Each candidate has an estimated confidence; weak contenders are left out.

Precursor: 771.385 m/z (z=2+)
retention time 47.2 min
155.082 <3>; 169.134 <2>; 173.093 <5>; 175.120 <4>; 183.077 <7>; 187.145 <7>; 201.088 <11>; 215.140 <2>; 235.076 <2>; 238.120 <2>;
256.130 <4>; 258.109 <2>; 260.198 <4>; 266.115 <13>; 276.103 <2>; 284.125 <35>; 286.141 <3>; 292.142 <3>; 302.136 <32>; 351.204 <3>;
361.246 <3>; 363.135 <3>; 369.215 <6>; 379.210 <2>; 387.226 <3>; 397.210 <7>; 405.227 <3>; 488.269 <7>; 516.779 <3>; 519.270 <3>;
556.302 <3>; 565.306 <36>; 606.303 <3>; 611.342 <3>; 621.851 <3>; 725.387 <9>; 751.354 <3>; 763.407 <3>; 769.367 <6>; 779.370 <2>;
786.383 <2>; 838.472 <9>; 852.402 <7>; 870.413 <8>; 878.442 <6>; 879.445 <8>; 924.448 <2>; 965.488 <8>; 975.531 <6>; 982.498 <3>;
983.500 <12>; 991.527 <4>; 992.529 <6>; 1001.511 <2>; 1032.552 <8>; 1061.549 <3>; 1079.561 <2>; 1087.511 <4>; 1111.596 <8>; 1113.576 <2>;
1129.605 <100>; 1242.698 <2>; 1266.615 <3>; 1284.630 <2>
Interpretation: LQHVEDGVLSM(+15.99)QVA
Estimated confidence: 60%
Also possible: something else (40%)
Fragment matches: y7 = 763.407, b3 = 379.210, b7 = 779.370, b8 = 878.442, b9 = 991.527

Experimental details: Organism(s): Homo sapiens. The sample: strain: HSkMC; material: skeletal muscle cells; genotype: overexpression of Flag-tagged cFeimin; treatment: adenoviral infection; bait Flag-cFeimin; time: 48 h differentiation; extract: anti-Flag (DYKDDDK) agarose pull-down; fraction: gel region 50-75 kDa. Proteins were digested with trypsin. Data were collected with HCD fragmentation on Orbitrap Fusion.